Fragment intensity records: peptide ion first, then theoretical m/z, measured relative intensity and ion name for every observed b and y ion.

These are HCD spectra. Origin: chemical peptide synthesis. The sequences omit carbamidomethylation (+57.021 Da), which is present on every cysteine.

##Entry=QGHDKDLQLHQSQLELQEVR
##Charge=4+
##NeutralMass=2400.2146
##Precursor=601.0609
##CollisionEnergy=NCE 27
Mass	abundance	label
175.119	10	y1+
186.087	1	b2+
266.148	8	y4++
274.187	21	y2+
322.690	19	y5++
323.146	2	b3+
387.211	1	y6++
397.693	2	b7++
403.230	40	y3+
434.218	2	b11+++
438.173	1	b4+
443.753	4	y7++
461.723	1	b8++
463.229	9	b12+++
505.915	28	b13+++
518.265	1	b9++
531.289	100	y4+
543.609	12	b14+++
586.624	16	b15+++
586.794	4	b10++
612.659	1	y15+++
624.318	3	b16+++
644.373	100	y5+
650.823	5	b11++
667.005	1	b17+++
694.339	12	b12++
710.019	1	b18+++
739.385	2	y18+++
758.369	58	b13++
773.415	50	y6+
804.429	2	y13++
814.911	36	b14++
879.432	50	b15++
886.499	16	y7+
918.484	2	y15++
935.974	6	b16++
1014.558	2	y8+
1035.522	1	b9+

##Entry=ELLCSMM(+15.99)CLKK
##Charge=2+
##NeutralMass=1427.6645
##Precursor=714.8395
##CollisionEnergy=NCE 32
Mass	abundance	label
147.113	25	y1+
243.134	100	b2+
275.208	19	y2+
356.218	13	b3+
388.292	6	y3+
457.219	2	y7++
516.249	4	b4+
537.234	40	y8++
548.323	16	y4+
593.776	41	y9++
650.318	9	y10++
695.358	13	y5+
826.398	18	y6+
913.430	66	y7+
1073.461	75	y8+
1186.545	29	y9+

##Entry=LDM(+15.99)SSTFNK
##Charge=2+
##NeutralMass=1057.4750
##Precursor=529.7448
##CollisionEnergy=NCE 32
Mass	abundance	label
147.113	100	y1+
229.118	31	b2+
261.156	32	y2+
408.224	17	y3+
415.689	21	y7++
509.272	27	y4+
596.304	20	y5+
683.336	77	y6+
830.371	47	y7+
945.398	67	y8+

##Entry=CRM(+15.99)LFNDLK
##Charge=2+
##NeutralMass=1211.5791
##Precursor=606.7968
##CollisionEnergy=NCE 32
Mass	abundance	label
147.113	83	y1+
260.197	100	y2+
317.139	4	b2+
362.667	3	b5++
375.224	7	y3+
419.689	6	b6++
464.174	5	b3+
477.202	24	b7++
489.267	7	y4+
577.258	16	b4+
636.335	5	y5+
724.327	15	b5+
749.419	2	y6+
838.370	6	b6+
896.455	1	y7+
953.397	79	b7+
1066.481	13	b8+

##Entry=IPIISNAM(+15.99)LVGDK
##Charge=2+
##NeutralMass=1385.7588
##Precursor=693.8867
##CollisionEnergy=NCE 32
Mass	abundance	label
147.113	7	y1+
211.144	100	b2+
262.140	4	y2+
319.161	25	y3+
324.228	42	b3+
418.230	12	y4+
437.312	7	b4+
524.344	2	b5+
531.314	8	y5+
532.276	2	y10++
588.818	1	y11++
637.345	39	y12++
638.387	1	b6+
678.349	6	y6+
709.424	2	b7+
749.386	7	y7+
856.460	4	b8+
863.429	11	y8+
950.461	48	y9+
969.544	1	b9+
1063.545	48	y10+
1068.612	1	b10+
1176.629	17	y11+
1240.661	1	b12+
1273.682	6	y12+